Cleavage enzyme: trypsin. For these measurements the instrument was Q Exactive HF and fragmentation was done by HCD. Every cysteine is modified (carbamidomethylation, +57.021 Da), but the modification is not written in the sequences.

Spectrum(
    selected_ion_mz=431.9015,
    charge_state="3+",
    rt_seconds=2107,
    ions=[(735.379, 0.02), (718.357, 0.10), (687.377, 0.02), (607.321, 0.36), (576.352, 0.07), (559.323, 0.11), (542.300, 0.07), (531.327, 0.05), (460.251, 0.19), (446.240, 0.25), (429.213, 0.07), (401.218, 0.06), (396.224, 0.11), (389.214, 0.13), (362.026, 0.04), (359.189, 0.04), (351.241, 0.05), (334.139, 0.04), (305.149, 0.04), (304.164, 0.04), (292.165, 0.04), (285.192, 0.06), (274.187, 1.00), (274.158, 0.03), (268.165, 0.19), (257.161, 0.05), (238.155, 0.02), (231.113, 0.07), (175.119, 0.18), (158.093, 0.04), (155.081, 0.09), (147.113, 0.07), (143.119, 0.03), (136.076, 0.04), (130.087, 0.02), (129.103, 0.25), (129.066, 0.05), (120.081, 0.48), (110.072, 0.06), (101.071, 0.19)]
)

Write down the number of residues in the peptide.
11 residues in total.

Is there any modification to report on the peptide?
No.

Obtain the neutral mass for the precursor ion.
A neutral mass of 1292.683 Da follows from (m/z − 1.00728) × 3.

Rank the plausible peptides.
* KYPGLQFADVR, 99%

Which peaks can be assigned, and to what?
y1 175.12 | y2 274.19 | y4 460.25 | y5 607.32 | y5++ 304.16 | y6 735.38 | b2 292.17 | b3 389.21 | b4 446.24 | b5 559.32 | b6 687.38 | y1-NH3 158.09 | y2-NH3 257.16 | y6-NH3 718.36 | y6-H2O++ 359.19 | b2-H2O 274.16 | b4-NH3 429.21 | b5-NH3 542.30 | a5 531.33 | PG internal 155.08 | PGL internal 268.17 | FAD internal 334.14 | PGLQ internal 396.22 | imm. Q 101.07 | imm. F 120.08 | imm. Y 136.08